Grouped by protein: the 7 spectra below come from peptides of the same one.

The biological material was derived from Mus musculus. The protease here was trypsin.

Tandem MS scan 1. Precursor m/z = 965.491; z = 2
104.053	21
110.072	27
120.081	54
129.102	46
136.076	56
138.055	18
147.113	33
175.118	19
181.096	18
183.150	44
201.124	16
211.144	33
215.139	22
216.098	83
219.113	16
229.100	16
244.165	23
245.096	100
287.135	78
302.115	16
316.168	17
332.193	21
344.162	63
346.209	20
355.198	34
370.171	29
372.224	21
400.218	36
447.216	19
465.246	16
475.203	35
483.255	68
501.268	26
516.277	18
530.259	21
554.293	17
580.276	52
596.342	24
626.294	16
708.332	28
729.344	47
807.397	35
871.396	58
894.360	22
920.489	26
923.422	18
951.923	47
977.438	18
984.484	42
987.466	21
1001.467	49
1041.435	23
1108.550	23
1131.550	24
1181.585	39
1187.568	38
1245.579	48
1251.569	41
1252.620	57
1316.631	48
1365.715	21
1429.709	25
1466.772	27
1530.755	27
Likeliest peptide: SGAALTLANFIYQSM(ox)AQK (prob. 0.99)
Peak assignments:
- b3, 216.098
- b4, 287.135
- b6-H2O, 483.255
- y7, 871.396
- immonium Y, 136.076
- immonium F, 120.081
- y5, 580.276
- y10, 1245.579
- y11, 1316.631
- y1-H2O, 129.102
- y8, 984.484
- b5, 400.218
- y7-CH4SO, 807.397
- y1, 147.113
- y6, 708.332
- y13, 1530.755
- y13-CH4SO, 1466.772
- y8-CH4SO, 920.489
- b6, 501.268
- y12, 1429.709
- b7-H2O, 596.342
- y9, 1131.550
- immonium M, 104.053
- y12-CH4SO, 1365.715
- a5, 372.224
- y3, 346.209
- y5-CH4SO, 516.277

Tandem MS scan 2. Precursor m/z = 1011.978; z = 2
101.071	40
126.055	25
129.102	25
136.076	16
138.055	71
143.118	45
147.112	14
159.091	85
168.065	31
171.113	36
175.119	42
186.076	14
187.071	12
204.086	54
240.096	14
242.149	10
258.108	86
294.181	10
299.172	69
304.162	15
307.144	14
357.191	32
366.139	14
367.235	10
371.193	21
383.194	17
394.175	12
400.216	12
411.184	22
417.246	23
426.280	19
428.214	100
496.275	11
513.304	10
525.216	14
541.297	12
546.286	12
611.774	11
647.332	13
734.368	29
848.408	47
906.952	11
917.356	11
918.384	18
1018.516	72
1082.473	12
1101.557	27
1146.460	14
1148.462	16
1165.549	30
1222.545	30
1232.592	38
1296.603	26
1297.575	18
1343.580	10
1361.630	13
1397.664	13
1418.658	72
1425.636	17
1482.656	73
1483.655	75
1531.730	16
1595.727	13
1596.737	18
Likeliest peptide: GIQEIGEMM(ox)GLNSTELER (prob. 0.98)
Peak assignments:
- b4, 428.214
- y13 iso1, 1483.655
- y13, 1482.656
- y13-CH4SO, 1418.658
- y9, 1018.516
- b3, 299.172
- y7, 848.408
- a2, 143.118
- y1, 175.119
- immonium Q, 101.071
- y11-CH4SO, 1232.592
- b2, 171.113
- y10, 1165.549
- y6, 734.368
- y10-CH4SO, 1101.557
- y11, 1296.603
- y3, 417.246
- b4-NH3, 411.184
- int. IQE, 371.193
- y14 iso1, 1596.737
- y12, 1425.636
- y2, 304.162
- y12-CH4SO, 1361.630
- y5, 647.332
- y14, 1595.727
- y4, 546.286
- y3-NH3, 400.216
- b5, 541.297
- a5, 513.304

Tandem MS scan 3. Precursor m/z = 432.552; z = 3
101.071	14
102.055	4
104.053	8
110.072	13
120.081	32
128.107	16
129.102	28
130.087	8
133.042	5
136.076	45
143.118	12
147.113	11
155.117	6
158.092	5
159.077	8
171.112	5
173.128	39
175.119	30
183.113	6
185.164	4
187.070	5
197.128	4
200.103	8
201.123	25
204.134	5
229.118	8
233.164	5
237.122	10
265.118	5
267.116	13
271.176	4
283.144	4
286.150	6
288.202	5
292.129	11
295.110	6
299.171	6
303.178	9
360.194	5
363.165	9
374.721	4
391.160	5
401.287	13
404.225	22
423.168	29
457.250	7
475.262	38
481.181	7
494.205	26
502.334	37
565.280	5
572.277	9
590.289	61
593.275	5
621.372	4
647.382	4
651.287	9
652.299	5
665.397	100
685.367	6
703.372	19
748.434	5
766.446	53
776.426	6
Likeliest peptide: MYQAVLDATQR (prob. 0.99)
Peak assignments:
- y5, 590.289
- immonium Y, 136.076
- y4, 475.262
- y1, 175.119
- b3, 423.168
- b4, 494.205
- y3, 404.225
- y6, 703.372
- immonium Q, 101.071
- a2, 267.116
- y2, 303.178
- int. YQA, 363.165
- y5-H2O, 572.277
- immonium M, 104.053
- y4-H2O, 457.250
- y2-NH3, 286.150
- y6-H2O, 685.367
- int. QAV, 299.171
- b2, 295.110
- b5, 593.275
- a5, 565.280
- y1-NH3, 158.092
Probable second peptide in the scan: VTYTLLR, 2+, precursor 433.26. Ions: b2 201.123, y2 288.202, y3 401.287, y4 502.334, y5 665.397, y6 766.446

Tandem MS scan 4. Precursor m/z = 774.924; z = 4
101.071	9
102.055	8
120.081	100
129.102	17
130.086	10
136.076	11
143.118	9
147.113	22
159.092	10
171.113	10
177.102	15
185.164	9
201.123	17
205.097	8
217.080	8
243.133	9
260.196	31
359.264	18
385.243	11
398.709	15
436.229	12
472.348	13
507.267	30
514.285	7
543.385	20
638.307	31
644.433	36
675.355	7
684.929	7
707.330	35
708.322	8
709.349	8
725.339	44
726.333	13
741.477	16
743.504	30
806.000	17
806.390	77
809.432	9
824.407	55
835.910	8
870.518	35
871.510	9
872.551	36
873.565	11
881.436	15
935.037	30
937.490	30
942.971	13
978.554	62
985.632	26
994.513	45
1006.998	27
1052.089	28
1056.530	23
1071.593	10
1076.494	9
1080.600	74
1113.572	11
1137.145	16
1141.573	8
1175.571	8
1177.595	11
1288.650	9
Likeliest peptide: AVQHAMSVIGFSEEEIRQVLEVTALVLK (prob. 0.99)
Peak assignments:
- immonium F, 120.081
- b8-H2O, 806.390
- y19^2+, 1080.600
- y17^2+, 978.554
- b8, 824.407
- b10, 994.513
- b7, 725.339
- y8, 872.551
- y6, 644.433
- b7-H2O, 707.330
- y15^2+, 870.518
- b6, 638.307
- y2, 260.196
- y16^2+, 935.037
- b9, 937.490
- b5, 507.267
- y7, 743.504
- y18^2+, 1052.089
- b18^2+, 1006.998
- y9, 985.632
- b19^2+, 1056.530
- y1, 147.113
- y5, 543.385
- y3, 359.264
- int. VT, 201.123
- y1-H2O, 129.102
- y14^2+, 806.000
- y20^2+, 1137.145
- y13^2+, 741.477
- int. GF-CO, 177.102
- b17^2+, 942.971
- y4, 472.348
- b4, 436.229
- b21^2+, 1177.595
- int. VTAL, 385.243
- y19-H2O^2+, 1071.593
- b2, 171.113
- y1-NH3, 130.086
- a2, 143.118
- immonium Q, 101.071
- int. EI, 243.133
- immonium E, 102.055
- b11, 1141.573
- int. SE, 217.080
- int. GF, 205.097
- y12^2+, 684.929

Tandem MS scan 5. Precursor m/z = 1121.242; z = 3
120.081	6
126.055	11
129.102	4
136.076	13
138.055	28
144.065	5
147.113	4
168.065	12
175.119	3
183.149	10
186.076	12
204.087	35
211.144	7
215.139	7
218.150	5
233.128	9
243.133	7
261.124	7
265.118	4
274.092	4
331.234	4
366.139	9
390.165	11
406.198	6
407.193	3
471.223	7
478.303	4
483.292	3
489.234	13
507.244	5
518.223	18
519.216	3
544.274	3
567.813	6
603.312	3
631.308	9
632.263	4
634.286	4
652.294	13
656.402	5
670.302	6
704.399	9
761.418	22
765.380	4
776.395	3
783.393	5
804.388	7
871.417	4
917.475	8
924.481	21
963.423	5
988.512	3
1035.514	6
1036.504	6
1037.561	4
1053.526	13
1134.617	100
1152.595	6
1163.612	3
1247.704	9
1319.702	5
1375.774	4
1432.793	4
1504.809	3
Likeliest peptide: EIYTYIGNVVISMNPYEQLPIYGPEFIAK (prob. 0.99)
Peak assignments:
- y10, 1134.617
- y7, 761.418
- y8, 924.481
- int. PYEQ, 518.223
- b4-H2O, 489.234
- b9, 1053.526
- immonium Y, 136.076
- b5-H2O, 652.294
- int. PYE, 390.165
- int. LP-CO, 183.149
- int. PY-CO, 233.128
- y6, 704.399
- y11, 1247.704
- int. PYEQL, 631.308
- b2, 243.133
- int. PY, 261.124
- a2, 215.139
- int. LP, 211.144
- y10^2+, 567.813
- b9-NH3, 1036.504
- b9-H2O, 1035.514
- b3, 406.198
- immonium F, 120.081
- b5, 670.302
- b10, 1152.595
- b4, 507.244
- b6, 783.393
- y2, 218.150
- y1-H2O, 129.102
- y9, 1037.561
- y12, 1375.774
- b6-H2O, 765.380
- y3, 331.234
- y1, 147.113
- y4, 478.303
- int. YT, 265.118
- y13, 1504.809

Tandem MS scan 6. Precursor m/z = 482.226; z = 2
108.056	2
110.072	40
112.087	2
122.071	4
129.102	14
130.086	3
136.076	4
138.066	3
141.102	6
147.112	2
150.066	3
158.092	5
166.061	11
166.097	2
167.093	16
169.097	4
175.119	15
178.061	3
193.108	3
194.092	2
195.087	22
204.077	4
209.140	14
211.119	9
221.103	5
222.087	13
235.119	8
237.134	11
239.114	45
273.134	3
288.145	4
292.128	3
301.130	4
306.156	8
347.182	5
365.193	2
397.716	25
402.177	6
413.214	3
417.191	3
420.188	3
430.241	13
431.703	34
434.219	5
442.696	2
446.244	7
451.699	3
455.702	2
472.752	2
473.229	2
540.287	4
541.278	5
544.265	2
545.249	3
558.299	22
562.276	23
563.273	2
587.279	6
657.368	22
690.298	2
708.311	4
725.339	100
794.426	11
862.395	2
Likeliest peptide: THYQQMR (prob. 0.99)
Peak assignments:
- y5, 725.339
- b2, 239.114
- immonium H, 110.072
- y6^2+, 431.703
- y4, 562.276
- y1, 175.119
- a2, 211.119
- y2, 306.156
- b3, 402.177
- b2-H2O, 221.103
- y1-NH3, 158.092
- y3, 434.219
- int. HY, 301.130
- y5-NH3, 708.311
- immonium Y, 136.076
- y3-NH3, 417.191
- int. HY-CO, 273.134
- y4-NH3, 545.249
- int. YQQ, 420.188
- int. YQ, 292.128
- immonium R-NH3, 112.087
- y4-H2O, 544.265
- y6, 862.395
Probable second peptide in the scan: APHVQPSAR, 2+, precursor 481.76. Ions: b2 169.097, y4 430.241, y5 558.299, y6 657.368, y7 794.426

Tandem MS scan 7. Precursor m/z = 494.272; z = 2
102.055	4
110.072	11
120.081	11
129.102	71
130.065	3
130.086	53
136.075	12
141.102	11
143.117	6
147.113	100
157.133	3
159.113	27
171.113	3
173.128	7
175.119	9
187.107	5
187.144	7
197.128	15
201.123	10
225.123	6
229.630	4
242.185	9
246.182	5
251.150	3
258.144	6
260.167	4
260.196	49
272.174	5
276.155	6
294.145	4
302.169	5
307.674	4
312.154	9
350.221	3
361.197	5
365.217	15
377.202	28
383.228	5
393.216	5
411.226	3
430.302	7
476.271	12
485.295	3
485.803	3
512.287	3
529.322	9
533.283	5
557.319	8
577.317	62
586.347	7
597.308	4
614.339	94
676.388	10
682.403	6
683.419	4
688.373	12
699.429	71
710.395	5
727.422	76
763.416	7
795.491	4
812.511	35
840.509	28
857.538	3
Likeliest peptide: (pyro)-QLSVTVTEK (prob. 0.99)
Peak assignments:
- y1, 147.113
- y1-H2O, 129.102
- y5, 577.317
- y1-NH3, 130.086
- y3, 377.202
- a2, 197.128
- y4, 476.271
- y6, 676.388
- b3, 312.154
- y7, 763.416
- b2, 225.123
- y2, 276.155
- y2-H2O, 258.144
- a4, 383.228
- int. TVT, 302.169
- b4-H2O, 393.216
- b3-H2O, 294.145
- y4-H2O^2+, 229.630
- immonium E, 102.055
- b4, 411.226
Probable second peptide in the scan: RFGPVGILK, 2+, precursor 493.81. Ions: y2 260.196, b3 361.197, y4 430.302, b5 557.319, b6 614.339, b7 727.422, b8 840.509

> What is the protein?
Unconventional myosin-Ia (Myo1a, O88329).

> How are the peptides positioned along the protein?
EIYTYIGNVVISMNPYEQLPIYGPEFIAK (36-64), AVQHAMSVIGFSEEEIRQVLEVTALVLK (246-273), GIQEIGEMMGLNSTELER (298-315), THYQQMR (715-721), SGAALTLANFIYQSMAQK (769-786), MYQAVLDATQR (983-993), QLSVTVTEK (994-1002).

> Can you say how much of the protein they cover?
They account for 120 of the protein's 1043 residues (12%).